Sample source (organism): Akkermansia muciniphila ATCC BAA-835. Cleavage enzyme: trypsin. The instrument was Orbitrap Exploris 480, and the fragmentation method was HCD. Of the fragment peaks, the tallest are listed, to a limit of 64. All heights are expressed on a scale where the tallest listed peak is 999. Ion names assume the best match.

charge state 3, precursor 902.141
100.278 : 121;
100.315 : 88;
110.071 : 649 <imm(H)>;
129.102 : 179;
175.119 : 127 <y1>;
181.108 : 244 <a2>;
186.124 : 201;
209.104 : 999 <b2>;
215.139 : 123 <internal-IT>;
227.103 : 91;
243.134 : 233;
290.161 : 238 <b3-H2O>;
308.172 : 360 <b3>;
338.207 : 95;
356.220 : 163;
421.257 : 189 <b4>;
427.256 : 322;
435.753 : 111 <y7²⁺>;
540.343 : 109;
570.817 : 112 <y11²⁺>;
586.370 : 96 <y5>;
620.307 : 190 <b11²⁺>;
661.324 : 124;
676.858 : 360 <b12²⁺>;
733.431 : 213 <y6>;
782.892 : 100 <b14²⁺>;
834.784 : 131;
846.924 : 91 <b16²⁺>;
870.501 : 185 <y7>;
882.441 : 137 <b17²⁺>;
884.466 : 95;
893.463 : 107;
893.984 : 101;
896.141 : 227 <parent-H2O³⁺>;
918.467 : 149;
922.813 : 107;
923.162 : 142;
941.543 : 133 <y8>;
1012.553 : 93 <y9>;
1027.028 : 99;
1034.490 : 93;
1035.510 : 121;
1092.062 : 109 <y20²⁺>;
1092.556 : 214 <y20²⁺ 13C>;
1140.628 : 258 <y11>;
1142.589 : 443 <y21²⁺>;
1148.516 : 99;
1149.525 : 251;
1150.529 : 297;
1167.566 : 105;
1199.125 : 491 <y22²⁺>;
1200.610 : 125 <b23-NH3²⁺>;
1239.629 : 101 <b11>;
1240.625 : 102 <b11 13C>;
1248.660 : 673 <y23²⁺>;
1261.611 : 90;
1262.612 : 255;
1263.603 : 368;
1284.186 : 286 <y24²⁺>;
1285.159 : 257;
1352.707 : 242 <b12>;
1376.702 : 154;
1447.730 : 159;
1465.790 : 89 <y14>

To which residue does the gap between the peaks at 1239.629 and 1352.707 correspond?
The residue mass of leucine or isoleucine (L/I) is 113.084, which matches the gap of 113.078.

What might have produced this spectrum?
HAVITMVTRDDLPDGAAAHFAQVIR
Reliability: 99%
Looks chimeric with: ELIAIIDDGTVSNNQAK, charge 2, m/z 900.97; its peaks: b2 243.134, b3 356.220, b4 427.256, b5 540.343, y6 661.324, y9 918.467, y11 1148.516, y12 1261.611